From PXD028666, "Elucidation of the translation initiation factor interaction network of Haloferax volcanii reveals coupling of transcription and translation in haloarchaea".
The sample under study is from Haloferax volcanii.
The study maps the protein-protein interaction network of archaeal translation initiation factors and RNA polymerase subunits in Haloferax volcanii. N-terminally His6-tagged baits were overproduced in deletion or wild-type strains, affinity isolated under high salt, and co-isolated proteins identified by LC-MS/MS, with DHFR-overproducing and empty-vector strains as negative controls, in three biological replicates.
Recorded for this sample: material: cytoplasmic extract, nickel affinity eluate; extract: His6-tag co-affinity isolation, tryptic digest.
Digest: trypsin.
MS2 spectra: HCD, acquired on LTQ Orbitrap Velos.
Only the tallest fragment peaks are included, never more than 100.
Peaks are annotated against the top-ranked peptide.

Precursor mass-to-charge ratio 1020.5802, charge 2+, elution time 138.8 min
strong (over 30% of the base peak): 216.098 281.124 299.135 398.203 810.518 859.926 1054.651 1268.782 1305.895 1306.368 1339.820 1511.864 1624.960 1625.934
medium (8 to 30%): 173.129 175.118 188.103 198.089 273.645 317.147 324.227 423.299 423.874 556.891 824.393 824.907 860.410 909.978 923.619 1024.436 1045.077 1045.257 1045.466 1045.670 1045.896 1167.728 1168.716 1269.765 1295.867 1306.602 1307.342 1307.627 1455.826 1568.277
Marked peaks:
| m/z | ion |
|---|---|
| 175.118 | y1 |
| 810.518 | y8 |
| 923.619 | y9 |
| 1054.651 | y10 |
| 1167.728 | y11 |
| 1268.782 | y12 |
| 1339.820 | y13 |
| 1511.864 | y15 |
| 1624.960 | y16 |
| 216.098 | b2 |
| 317.147 | b3 |
| 198.089 | b2-18 |
| 299.135 | b3-18 |
| 398.203 | b4-18 |
| 188.103 | a2 |
| 324.227 | int LPL |
| 423.299 | int PLLV |
Matches:
1. NTTVLGDATIMLPLLVAAAR, 0.99
PTMs: none
Theoretical neutral mass: 2039.1449 Da
Precursor mass error: +0.5 ppm
Matched intensity: 53%
Backbone bonds with an ion: 11 of 19
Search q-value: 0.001
Neutral mass: 2039.146 Da